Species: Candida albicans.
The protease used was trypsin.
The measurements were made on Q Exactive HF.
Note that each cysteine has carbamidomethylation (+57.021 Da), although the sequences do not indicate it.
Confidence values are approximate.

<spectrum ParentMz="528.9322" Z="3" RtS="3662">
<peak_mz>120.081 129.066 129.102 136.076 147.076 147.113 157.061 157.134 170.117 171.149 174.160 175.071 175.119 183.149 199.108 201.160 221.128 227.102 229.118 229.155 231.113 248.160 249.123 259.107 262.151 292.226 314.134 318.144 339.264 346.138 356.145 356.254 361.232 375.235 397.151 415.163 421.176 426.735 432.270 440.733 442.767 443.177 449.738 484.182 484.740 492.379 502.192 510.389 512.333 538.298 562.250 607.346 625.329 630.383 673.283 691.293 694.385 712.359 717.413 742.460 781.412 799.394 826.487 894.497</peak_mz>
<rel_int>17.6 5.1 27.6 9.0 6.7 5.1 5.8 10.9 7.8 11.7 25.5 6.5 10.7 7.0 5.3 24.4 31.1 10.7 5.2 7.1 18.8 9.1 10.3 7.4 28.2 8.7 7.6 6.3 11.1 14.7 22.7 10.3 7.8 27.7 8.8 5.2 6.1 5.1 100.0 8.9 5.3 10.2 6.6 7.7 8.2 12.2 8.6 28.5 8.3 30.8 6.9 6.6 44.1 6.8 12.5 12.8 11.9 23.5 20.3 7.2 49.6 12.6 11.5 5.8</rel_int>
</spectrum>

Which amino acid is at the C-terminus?
K, that is, lysine.

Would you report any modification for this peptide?
Yes, the peptide carries oxidation on M10.

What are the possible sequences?
TFSPEEISSM[+15.9949]VLTK (high)

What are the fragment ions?
- 147.113: y1
- 248.160: y2
- 607.346: y5
- 694.385: y6
- 781.412: y7
- 894.497: y8
- 249.123: b2
- 562.250: b5
- 691.293: b6
- 129.102: y1-H2O
- 630.383: y6-CH4SO
- 717.413: y7-CH4SO
- 231.113: b2-H2O
- 318.144: b3-H2O
- 673.283: b6-H2O
- 221.128: a2
- 314.134: internal SPE
- 356.145: internal PEE
- 421.176: internal SSM[+15.9949]V
- 443.177: internal SPEE
- 120.081: Imm-F

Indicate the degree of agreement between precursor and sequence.
With a calculated m/z of 528.9324, the error comes to -0.3 ppm.

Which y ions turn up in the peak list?
y1, y2, y5, y6, y7 and y8.

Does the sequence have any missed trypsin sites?
No, none.

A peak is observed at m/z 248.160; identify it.
The peak at m/z 248.160 is y2: the last 2 residues (TK), charge 1+.